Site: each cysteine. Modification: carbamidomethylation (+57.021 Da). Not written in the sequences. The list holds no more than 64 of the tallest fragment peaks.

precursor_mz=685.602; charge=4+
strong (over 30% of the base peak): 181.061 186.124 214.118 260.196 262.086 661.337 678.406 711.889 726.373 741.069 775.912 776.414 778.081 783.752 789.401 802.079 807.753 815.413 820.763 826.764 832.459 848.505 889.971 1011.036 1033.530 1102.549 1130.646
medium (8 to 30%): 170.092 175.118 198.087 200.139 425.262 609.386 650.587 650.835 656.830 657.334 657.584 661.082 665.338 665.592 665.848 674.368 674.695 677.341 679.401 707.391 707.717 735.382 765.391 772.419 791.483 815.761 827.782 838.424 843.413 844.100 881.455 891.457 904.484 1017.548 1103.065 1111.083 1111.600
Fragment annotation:
- y2, 260.196
- y12++, 711.889
- y13++, 775.912
- y14++, 832.459
- y15++, 889.971
- y16++, 1011.036
- y16+++, 674.368
- y17+++, 707.391
- y18++, 1111.083
- y18+++, 741.069
- y19+++, 783.752
- y20+++, 826.764
- b2, 262.086
- y10-H2O, 1111.600
- y15-NH3++, 881.455
- b2-CH4SO, 198.087
- y13++ iso1, 776.414
Proposed peptide: NM[Oxidation]EQTVK[GG]DLQHRLDEAEQLALK
Probability correct: 90%
Elemental formula: C114H191N35O41S | Calculated mass: 2738.3657 Da | Stretches of unproven order: N1-M2, H11-A20, L21-K22

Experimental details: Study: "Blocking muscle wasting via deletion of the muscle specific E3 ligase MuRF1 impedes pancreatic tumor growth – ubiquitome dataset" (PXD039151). In terms of species, the sample is from Mus musculus. Digest: trypsin. Fragmentation: HCD; instrument: Orbitrap Fusion Lumos.